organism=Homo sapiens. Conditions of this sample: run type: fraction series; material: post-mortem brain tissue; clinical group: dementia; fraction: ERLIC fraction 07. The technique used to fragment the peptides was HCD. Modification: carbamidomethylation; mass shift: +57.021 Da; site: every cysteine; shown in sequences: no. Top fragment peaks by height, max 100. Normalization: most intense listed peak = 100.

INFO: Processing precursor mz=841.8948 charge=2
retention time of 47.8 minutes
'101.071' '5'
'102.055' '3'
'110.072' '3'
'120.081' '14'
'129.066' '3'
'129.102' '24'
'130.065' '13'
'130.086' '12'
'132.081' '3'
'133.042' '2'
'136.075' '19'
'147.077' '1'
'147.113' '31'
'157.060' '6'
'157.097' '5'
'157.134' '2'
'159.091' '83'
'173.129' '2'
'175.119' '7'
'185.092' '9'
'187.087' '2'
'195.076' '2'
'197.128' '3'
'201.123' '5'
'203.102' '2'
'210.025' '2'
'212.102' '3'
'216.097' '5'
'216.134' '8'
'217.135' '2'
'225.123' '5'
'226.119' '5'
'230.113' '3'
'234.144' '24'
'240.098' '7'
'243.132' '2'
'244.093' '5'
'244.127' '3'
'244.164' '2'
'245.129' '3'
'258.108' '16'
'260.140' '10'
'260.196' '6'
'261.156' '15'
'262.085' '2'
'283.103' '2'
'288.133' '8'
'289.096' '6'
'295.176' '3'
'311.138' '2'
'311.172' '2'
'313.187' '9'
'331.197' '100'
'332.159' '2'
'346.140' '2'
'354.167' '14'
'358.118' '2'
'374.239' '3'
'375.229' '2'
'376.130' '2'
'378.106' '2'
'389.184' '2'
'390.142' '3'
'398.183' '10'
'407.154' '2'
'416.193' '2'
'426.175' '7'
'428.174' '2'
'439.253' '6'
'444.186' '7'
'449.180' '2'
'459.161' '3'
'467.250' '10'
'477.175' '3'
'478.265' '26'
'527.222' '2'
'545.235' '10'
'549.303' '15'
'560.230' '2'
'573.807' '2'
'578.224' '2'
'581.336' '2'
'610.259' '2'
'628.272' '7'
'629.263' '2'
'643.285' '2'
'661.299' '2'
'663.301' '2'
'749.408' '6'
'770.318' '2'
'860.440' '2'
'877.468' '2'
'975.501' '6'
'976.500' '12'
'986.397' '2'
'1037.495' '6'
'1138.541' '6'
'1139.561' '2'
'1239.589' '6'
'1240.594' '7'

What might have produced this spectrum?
{"(ac)-NTWTTCQSIAFPSK": 0.99}

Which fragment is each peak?
- y3, 331.197
- imm. W, 159.091
- y1, 147.113
- y4, 478.265
- y1-H2O, 129.102
- y2, 234.144
- b2, 258.108
- y5, 549.303
- imm. F, 120.081
- y1-NH3, 130.086
- internal TW-CO, 260.140
- b4, 545.235
- internal PS, 185.092
- y3-H2O, 313.187
- internal TW, 288.133
- y2-H2O, 216.134
- b5-H2O, 628.272
- b2-H2O, 240.098
- b3, 444.186
- b3-H2O, 426.175
- y11 isotope, 1240.594
- y9, 1037.495
- y10, 1138.541
- y7, 749.408
- y11, 1239.589
- b1, 157.060
- internal CQ, 289.096
- internal SI, 201.123
- internal PS-CO, 157.097
- internal QS, 216.097
- imm. Q, 101.071
- internal TCQS, 477.175
- internal TCQ, 390.142
- a1, 129.066
- internal FP, 245.129
- a2, 230.113
- y8-NH3, 860.440
- b4-H2O, 527.222
- internal SI-CO, 173.129
- internal FP-CO, 217.135
- internal FPS, 332.159
- a3, 416.193
- internal CQS, 376.130
- internal TWT, 389.184
- b5-NH3, 629.263
- internal CQS-H2O, 358.118
- y8, 877.468
- internal TC, 262.085
- imm. C(cam), 133.042
- internal TT, 203.102

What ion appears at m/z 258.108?
For m/z 258.108, the assignment is b2: the first 2 residues (NT), charge 1+.

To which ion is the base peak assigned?
The ion at m/z 331.197 is y3, corresponding to the last 3 residues (PSK), charge 1+.

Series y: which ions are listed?
y1, y2, y3, y4, y5, y7, y8, y9, y10 and y11.